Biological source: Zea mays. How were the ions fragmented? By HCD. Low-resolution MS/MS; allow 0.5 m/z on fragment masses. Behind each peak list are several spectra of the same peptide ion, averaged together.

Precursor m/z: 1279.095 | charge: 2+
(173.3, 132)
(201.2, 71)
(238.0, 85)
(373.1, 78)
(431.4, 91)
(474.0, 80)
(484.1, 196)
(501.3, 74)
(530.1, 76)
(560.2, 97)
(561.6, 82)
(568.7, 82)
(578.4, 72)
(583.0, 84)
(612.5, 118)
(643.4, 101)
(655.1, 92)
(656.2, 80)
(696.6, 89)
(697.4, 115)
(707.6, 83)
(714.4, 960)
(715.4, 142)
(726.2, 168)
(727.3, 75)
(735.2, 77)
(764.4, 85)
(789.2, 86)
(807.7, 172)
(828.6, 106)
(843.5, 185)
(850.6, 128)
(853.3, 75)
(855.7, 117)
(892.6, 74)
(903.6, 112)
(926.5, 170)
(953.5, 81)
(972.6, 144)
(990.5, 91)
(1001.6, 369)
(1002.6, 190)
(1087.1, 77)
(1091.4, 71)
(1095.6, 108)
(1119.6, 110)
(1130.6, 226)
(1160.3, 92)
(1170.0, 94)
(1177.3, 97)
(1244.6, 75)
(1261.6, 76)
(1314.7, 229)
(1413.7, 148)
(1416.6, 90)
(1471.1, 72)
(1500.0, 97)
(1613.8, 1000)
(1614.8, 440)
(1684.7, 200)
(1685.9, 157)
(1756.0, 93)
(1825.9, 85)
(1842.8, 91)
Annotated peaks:
- 173.3: a2+
- 201.2: b2+
- 697.4: b7-H2O+ or y7-NH3+
- 714.4: y7+
- 715.4: b7+
- 807.7: y16++
- 843.5: y8+
- 926.5: b10-H2O+ or y9-H2O+
- 1001.6: y10+
- 1002.6: y10+ isotope
- 1119.6: y23-H2O++
- 1130.6: y11+
- 1314.7: y13+ or b14+
- 1613.8: y16+
- 1614.8: y16+ isotope
- 1756.0: y18+
- 1825.9: b19-H2O+ or y19-NH3+
Sequence: TVTPAMNSAAPSDALEGTEPGPNSSR
Assignment confidence: highly likely, 90%
Competing matches: none in contention
Molecular formula: C104H169N31O42S; Intensity explained: 50%; Order not fixed by the main ion series: T1-V2, T3-N7, P11-L15, G17-T18, P20-R26